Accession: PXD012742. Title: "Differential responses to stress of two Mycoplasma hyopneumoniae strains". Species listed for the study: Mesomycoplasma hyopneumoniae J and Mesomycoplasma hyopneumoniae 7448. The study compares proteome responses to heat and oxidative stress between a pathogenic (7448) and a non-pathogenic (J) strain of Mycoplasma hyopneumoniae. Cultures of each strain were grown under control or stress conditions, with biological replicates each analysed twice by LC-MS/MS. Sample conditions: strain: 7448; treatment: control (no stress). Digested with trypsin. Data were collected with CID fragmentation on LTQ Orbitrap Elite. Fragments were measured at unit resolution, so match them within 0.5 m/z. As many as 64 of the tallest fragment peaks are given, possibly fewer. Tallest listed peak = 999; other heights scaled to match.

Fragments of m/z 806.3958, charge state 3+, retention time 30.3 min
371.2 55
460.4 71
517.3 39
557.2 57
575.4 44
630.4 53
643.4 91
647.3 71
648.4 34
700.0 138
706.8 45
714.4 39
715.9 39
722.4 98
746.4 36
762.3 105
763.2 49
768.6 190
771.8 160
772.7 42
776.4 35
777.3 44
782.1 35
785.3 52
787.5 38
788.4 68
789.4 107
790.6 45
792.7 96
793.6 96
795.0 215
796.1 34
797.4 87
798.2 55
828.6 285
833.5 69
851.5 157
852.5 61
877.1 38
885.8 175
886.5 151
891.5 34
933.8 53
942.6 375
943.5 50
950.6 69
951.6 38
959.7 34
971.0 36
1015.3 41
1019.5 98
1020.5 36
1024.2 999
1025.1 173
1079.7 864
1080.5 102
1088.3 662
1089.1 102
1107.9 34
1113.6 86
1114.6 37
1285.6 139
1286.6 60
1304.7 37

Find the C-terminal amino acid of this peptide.
That is lysine (K).

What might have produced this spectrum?
NKQYIDAGEIGDYVEFDKQGK 0.99

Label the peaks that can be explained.
- y18++, 1024.2
- y19++, 1088.3
- y17++, 942.6
- y15++, 828.6
- y20+++, 768.6
- y16++, 885.8
- y7, 851.5
- y11, 1285.6
- y12++, 700.0
- b6, 762.3
- y6, 722.4
- b9, 1019.5
- y14++, 792.7
- y11++, 643.4
- y9, 1113.6
- y4, 460.4
- b5, 647.3
- y8, 950.6
- y7 13C, 852.5
- b3, 371.2
- b5-NH3, 630.4
- b6 13C, 763.2
- y5, 575.4
- b4-NH3, 517.3
- y8 13C, 951.6
- b12, 1304.7
- b9 13C, 1020.5
- b5 13C, 648.4

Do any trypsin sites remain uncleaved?
2 (after K2 and K18).